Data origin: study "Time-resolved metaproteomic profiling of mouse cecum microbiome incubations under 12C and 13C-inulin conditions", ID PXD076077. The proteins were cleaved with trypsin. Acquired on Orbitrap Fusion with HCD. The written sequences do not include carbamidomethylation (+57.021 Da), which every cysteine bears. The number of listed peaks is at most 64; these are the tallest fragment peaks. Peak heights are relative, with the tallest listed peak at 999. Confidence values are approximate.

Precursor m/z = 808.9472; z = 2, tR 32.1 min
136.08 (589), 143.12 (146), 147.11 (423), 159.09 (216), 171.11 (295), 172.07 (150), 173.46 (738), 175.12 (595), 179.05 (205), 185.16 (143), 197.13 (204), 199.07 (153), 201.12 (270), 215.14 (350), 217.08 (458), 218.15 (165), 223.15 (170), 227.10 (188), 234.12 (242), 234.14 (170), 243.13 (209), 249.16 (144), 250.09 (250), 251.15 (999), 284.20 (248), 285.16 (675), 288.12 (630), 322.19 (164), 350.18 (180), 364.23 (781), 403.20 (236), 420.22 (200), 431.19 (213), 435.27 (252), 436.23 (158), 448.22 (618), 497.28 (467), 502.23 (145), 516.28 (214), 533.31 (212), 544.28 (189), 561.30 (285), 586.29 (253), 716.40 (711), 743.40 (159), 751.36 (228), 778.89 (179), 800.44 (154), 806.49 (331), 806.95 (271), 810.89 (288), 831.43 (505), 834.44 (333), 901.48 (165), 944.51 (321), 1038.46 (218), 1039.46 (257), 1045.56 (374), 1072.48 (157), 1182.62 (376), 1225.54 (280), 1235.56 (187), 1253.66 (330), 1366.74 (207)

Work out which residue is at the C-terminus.
Arginine, written R.

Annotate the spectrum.
y1+: 175.12
a2+: 223.15
b2+: 251.15
LAV internal: 284.20
HLA internal: 322.19
b3+: 364.23
b4+: 435.27
y8+: 716.40
y15-H2O++: 743.40
precursor-NH3++: 800.44
y9+: 831.43
b8+: 901.48
y10+: 944.51
y12+: 1182.62
y13+: 1253.66
y14+: 1366.74

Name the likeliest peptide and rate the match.
LHLAHTLN[Deamidated]GSGLAVGR [99%]

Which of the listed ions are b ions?
b2, b3, b4 and b8.

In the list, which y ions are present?
y1, y8, y9, y10, y12, y13 and y14.